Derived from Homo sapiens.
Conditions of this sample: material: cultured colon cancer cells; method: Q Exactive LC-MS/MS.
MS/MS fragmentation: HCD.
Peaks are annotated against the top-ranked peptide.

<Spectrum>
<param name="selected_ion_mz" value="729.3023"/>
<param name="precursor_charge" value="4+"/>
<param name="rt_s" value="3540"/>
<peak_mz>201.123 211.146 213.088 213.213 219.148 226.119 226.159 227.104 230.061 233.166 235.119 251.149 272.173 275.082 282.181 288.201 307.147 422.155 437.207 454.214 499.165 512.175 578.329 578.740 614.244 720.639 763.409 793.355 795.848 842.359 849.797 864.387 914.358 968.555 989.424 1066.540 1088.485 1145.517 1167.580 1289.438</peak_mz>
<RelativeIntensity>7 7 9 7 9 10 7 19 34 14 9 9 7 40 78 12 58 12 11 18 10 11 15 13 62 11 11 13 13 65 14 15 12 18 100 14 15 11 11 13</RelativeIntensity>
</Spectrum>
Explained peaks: 275.08 [b2]; 307.15 [y2]; 422.16 [b3]; 454.21 [y3]; 614.24 [y4]; 793.36 [y19+++]; 795.85 [y13++]; 842.36 [y6]; 849.80 [b14++]; 864.39 [y14++]; 989.42 [y7]; 1088.49 [y8]
Call: C[Carbamidomethyl]NFDKYDEDHSGDDKVFLDC[Carbamidomethyl]FC[Carbamidomethyl]K (0.99)
Modified residues: carbamidomethylation on C1, carbamidomethylation on C20 and carbamidomethylation on C22; Monoisotopic mass: 2913.1680 Da; Precursor mass error: +4.1 ppm; Protein match: E3 ubiquitin-protein ligase UBR4 (UBR4, Q5T4S7); Position in protein: 4642-4664; Observed mass: 2913.180 Da; Residues the ladder does not order: C1-N2, K5-D9, S11-D14, L18-D19, C22-K23